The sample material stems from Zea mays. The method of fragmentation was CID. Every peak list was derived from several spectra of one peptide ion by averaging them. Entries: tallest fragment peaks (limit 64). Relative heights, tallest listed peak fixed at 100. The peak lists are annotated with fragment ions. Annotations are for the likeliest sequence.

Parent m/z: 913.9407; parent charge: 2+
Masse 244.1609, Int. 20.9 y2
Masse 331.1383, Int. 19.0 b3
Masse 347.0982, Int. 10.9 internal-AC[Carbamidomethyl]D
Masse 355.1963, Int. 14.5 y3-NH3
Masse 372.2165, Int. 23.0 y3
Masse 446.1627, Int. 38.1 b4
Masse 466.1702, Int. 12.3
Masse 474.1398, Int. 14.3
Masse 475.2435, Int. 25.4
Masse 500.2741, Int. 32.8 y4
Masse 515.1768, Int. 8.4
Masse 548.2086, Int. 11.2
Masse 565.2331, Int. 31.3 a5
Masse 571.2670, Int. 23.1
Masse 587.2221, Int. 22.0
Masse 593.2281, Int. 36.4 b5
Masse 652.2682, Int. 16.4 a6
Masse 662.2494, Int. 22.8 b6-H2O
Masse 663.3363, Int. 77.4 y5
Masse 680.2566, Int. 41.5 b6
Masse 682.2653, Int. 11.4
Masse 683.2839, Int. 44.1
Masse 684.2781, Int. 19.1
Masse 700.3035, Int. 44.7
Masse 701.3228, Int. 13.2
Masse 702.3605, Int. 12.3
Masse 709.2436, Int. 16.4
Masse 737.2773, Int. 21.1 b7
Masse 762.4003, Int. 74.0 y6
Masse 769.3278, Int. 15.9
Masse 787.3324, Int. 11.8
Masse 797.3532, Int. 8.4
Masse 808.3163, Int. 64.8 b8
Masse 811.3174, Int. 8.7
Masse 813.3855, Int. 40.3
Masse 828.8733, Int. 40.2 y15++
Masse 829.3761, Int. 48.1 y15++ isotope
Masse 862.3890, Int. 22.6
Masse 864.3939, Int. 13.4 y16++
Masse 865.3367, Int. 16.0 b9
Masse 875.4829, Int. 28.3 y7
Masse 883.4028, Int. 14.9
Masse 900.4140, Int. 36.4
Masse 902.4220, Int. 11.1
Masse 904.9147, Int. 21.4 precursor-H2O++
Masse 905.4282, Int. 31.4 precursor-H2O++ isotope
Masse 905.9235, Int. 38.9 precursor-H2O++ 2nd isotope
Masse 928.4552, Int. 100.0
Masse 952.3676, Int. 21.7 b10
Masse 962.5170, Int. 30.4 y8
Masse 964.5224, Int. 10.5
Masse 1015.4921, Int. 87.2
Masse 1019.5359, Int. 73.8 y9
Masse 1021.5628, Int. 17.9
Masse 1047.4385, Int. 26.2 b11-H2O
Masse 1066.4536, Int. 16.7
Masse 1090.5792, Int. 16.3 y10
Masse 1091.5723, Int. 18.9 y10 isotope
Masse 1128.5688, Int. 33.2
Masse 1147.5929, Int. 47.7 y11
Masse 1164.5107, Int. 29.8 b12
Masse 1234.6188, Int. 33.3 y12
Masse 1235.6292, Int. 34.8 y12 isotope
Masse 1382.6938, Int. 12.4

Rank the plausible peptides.
VAC[Carbamidomethyl]DFSGAGSIVYQQPK (99%)

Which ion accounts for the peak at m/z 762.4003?
Peak m/z 762.4003 -> y6: the last 6 residues (VYQQPK), charge 1+.

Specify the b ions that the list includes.
b3, b4, b5, b6, b7, b8, b9, b10 and b12.

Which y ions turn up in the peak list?
y2, y3, y4, y5, y6, y7, y8, y9, y10, y11, y12, y15 and y16.